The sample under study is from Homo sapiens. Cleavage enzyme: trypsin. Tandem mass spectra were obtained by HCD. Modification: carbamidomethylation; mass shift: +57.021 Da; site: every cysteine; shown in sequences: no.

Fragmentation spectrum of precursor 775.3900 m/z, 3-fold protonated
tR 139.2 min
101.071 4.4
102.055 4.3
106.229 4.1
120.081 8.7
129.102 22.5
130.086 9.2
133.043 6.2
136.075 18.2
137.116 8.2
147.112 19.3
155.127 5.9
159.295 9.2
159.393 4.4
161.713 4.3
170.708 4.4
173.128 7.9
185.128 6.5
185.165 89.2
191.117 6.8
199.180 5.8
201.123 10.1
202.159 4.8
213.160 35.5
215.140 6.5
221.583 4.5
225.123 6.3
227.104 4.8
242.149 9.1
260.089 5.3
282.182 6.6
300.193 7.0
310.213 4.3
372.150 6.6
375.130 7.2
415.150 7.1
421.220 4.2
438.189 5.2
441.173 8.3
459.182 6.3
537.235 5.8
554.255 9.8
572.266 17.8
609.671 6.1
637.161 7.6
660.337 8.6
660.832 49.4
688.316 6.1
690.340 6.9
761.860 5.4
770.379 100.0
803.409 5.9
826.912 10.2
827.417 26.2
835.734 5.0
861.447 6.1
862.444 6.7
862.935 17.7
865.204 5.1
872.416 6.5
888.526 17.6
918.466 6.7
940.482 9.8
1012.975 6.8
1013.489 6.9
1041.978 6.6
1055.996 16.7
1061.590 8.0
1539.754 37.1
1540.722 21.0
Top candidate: LVSDGQALPEMEIHLQTNAEK picked at isotope +1 (85%); LVSDGQ(+0.98)ALPEMEIHLQTNAEK (5%)
Share of listed intensity explained: 53%
Backbone bonds with an ion: 8 of 20
Protein match: Heat shock protein 75 kDa, mitochondrial (TRAP1, Q12931)
Position in protein: 131-151
Organism: Homo sapiens
Measured neutral mass: 2323.148 Da (M+1 peak)
Peak annotations under the best match:
Q immonium	101.071
E immonium	102.055
y1-18	129.102
y1-17	130.086
y1	147.112
int AL	185.128
a2	185.165
b2	213.160
int PE	227.104
int LQ	242.149
int SDG	260.089
b3-18	282.182
b3	300.193
int DGQA	372.150
y6	690.340
y13-17^2+	761.860
y13^2+	770.379
y14^2+	826.912
y14^2+ isotope	827.417
y15^2+	862.444
y8	940.482
y19^2+	1055.996
y13	1539.754